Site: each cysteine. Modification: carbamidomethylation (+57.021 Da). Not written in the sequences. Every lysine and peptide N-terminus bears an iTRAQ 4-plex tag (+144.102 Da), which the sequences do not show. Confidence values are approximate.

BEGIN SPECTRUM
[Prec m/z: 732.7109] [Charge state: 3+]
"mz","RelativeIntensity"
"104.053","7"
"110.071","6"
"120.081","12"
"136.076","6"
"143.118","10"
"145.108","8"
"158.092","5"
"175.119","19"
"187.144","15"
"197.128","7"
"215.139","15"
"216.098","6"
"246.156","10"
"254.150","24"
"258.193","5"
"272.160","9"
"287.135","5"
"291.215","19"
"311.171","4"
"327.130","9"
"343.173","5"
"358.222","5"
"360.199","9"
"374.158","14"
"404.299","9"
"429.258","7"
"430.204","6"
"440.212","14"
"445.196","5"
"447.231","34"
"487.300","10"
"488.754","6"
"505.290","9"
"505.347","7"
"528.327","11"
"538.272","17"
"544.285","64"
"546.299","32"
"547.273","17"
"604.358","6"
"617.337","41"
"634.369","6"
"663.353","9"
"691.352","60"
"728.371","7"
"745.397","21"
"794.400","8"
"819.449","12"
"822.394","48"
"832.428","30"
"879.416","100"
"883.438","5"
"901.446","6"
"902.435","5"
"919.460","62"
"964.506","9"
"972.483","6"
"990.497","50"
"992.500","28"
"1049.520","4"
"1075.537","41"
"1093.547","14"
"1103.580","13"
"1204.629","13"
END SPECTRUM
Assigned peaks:
ion	m/z
imm M	104.053
imm F	120.081
cleaved tag	145.108
y1-NH3+	158.092
y1+	175.119
internal IT-CO	187.144
internal IT-H2O	197.128
internal IT	215.139
internal SQ	216.098
y2+	246.156
internal GIT-H2O	254.150
b1+	258.193
internal GIT	272.160
internal SQA	287.135
y3-NH3+	343.173
y3+	360.199
b3+	429.258
y4-NH3+	430.204
y4+	447.231
b4+	544.285
y5+	546.299
y6+	617.337
b5+	691.352
y7-NH3+	728.371
y7+	745.397
a6+	794.400
b6+	822.394
y8+	832.428
b7+	879.416
y9-H2O+	901.446
y9-NH3+	902.435
y9+	919.460
a8+	964.506
y10-H2O+	972.483
y10+	990.497
b8+	992.500
b9-H2O+	1075.537
b9+	1093.547
y11+	1103.580
y12+	1204.629
Proposed peptides:
  LGNDFMGITLASSQAVSNAR [0.99]
Mods: only the fixed ones
Molecular formula: C90[13C]3H154N27[15N]O31S
Precursor mass error: -0.8 ppm
Explained intensity: 79%
Bonds covered: 18 of 19
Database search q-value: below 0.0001
Protein match: Glyoxalase domain-containing protein 4 (Glod4, Q9CPV4)
Residues: 82-101
Protein's organism: Mus musculus
Neutral mass: 2195.111 Da

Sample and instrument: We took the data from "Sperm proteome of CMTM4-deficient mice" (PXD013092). The analysed material came from Mus musculus. Sample conditions: material: sperm; itraq mix: Cmtm4 knockout and wild type. The sample was digested using trypsin. Measured on Q Exactive.